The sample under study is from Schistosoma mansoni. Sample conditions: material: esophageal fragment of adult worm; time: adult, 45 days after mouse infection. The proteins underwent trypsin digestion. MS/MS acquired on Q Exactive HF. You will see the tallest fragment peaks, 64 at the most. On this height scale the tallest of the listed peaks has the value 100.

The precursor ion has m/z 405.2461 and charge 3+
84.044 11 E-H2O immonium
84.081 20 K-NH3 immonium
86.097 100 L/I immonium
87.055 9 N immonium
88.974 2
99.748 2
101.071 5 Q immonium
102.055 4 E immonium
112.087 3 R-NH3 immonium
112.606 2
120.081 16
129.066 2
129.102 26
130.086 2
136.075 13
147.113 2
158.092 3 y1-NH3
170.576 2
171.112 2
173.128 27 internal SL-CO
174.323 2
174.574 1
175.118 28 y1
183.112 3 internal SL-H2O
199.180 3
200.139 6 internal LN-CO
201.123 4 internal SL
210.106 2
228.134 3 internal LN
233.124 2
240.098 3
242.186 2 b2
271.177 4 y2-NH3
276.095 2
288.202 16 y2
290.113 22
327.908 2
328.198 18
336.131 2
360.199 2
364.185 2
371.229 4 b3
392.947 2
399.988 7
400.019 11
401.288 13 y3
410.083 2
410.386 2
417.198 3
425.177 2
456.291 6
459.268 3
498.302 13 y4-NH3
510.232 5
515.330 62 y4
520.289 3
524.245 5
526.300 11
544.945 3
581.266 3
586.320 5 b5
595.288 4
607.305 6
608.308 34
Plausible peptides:
1. LKEQSLNLIR (0.99)
Modifications: none; Chemical formula: C53H96N16O16; Precursor error: -2.1 ppm; Share of listed intensity explained: 59%; Backbone bonds with an ion: 7 of 9; Measured neutral mass: 1212.716 Da